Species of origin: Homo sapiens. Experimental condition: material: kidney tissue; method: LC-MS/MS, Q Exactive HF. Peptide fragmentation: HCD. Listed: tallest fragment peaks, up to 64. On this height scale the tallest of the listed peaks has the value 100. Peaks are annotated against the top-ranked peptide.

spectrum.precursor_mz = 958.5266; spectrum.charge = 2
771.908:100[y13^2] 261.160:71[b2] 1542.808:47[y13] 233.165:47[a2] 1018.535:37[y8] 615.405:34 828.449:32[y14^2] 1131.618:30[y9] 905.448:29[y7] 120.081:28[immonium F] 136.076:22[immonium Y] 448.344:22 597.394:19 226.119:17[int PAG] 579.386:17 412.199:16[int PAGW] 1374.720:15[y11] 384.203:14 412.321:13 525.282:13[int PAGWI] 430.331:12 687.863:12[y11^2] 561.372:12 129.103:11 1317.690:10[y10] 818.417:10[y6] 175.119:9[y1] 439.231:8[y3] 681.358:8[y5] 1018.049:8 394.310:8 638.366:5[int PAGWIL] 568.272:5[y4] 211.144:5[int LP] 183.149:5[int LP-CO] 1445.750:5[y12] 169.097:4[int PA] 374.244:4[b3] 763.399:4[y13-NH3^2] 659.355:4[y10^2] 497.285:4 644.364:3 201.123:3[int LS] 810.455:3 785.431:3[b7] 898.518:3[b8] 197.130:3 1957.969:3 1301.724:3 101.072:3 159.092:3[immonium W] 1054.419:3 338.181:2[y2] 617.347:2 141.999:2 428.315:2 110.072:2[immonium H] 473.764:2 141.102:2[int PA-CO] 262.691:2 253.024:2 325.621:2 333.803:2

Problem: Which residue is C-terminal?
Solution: Arginine, written R.

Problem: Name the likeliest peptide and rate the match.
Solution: FLLPAGWILSHLETYR - confident, 99%

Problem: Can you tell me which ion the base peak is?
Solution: m/z 771.908 is due to y13^2, that is, the last 13 residues (PAGWILSHLETYR), charge 2+.